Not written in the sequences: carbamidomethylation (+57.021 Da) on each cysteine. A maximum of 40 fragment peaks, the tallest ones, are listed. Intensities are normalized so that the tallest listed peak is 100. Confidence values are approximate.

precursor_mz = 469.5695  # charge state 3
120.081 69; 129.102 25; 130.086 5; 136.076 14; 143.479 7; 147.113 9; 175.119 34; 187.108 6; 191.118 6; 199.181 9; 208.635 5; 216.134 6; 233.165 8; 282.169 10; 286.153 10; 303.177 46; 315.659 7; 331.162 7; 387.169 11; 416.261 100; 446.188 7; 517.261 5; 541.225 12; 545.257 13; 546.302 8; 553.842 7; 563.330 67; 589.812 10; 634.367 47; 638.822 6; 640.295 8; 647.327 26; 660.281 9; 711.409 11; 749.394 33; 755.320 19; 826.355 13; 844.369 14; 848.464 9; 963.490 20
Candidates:
1. [Carbamyl]-ANSKDVDAFLQR 0.85
Formula: C59H95N19O21
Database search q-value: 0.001
Species: Caenorhabditis elegans
Observed mass: 1405.687 Da
Order not fixed by the main ion series: A1-N2
Marked peaks:
120.08	imm(F)
175.12	y1
208.64	y3 2+
216.13	internal-SK
282.17	y4 2+
286.15	y2-NH3
303.18	y2
331.16	internal-SKD
416.26	y3
546.30	y9 2+
563.33	y4
589.81	y10 2+
634.37	y5
749.39	y6
848.46	y7
963.49	y8

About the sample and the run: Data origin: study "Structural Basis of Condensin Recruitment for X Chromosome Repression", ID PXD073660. This sample is of Caenorhabditis elegans origin. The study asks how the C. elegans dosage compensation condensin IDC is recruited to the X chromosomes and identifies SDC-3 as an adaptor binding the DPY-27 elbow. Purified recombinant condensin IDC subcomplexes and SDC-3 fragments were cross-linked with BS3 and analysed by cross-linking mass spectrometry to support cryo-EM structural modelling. Experimental condition: treatment: BS3 cross-linking; dose: 0.5 mM BS3; extract: in-gel trypsin digest of cross-linked bands. Peptides were produced with trypsin as the protease. Which instrument? Orbitrap Ascend.